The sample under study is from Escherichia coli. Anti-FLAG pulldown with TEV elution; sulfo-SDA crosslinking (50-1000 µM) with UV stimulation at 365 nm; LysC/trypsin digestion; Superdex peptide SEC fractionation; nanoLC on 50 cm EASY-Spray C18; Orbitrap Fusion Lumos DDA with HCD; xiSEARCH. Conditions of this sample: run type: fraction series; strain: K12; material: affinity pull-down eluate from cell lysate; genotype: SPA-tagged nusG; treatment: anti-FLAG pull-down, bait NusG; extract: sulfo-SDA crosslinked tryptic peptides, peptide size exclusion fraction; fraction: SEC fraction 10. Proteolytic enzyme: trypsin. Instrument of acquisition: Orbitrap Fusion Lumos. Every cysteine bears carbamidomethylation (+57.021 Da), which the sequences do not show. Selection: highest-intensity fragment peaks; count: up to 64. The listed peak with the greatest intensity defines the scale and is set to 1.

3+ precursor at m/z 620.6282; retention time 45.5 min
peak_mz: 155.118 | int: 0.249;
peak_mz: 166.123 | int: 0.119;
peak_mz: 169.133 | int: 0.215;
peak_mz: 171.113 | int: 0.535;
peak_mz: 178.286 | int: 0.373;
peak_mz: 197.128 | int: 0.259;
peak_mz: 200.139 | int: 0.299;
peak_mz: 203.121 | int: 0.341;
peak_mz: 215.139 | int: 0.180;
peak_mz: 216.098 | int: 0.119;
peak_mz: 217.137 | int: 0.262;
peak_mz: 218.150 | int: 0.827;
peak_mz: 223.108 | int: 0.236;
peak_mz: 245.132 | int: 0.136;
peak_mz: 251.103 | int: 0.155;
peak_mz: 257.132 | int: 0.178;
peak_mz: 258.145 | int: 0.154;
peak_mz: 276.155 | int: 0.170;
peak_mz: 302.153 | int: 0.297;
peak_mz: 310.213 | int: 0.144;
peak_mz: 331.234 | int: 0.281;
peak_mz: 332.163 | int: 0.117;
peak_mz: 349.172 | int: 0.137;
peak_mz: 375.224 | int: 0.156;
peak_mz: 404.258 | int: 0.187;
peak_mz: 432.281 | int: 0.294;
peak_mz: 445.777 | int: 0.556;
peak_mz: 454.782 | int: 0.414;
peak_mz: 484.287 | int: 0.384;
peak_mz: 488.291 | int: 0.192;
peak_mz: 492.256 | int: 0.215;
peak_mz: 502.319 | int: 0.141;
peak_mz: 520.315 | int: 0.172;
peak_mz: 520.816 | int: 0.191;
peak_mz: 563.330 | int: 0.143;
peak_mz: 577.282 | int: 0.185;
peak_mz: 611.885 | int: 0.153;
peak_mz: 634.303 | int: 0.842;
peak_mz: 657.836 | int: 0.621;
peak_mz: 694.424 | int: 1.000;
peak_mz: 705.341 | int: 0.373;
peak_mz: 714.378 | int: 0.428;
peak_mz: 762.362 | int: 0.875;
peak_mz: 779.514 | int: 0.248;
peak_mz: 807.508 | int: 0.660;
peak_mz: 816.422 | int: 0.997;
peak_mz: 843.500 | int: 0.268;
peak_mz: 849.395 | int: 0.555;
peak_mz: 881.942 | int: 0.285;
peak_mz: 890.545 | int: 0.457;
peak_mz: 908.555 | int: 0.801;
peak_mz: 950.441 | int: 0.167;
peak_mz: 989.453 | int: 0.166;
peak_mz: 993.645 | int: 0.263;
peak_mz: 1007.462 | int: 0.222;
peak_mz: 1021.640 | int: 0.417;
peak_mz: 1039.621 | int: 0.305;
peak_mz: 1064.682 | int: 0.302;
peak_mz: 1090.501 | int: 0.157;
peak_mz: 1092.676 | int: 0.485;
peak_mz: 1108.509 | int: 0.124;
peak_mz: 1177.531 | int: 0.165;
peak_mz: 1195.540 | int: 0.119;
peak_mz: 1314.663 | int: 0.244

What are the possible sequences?
VAMLSYSTGTSGAGSDVEK
Confidence: 99%
Not ruled out: n/a

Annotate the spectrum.
762.362  y(8)
634.303  y(6)
849.395  y(9)
171.113  b(2)
705.341  y(7)
302.153  b(3)
1007.462  y(11)
577.282  y(5)
276.155  y(2)
950.441  y(10)
989.453  y(11)-H2O
1177.531  y(13)-H2O
1090.501  y(12)-H2O
375.224  y(3)
258.145  y(2)-H2O
1108.509  y(12)
216.098  int(SGA)
1195.540  y(13)
332.163  int(MLS)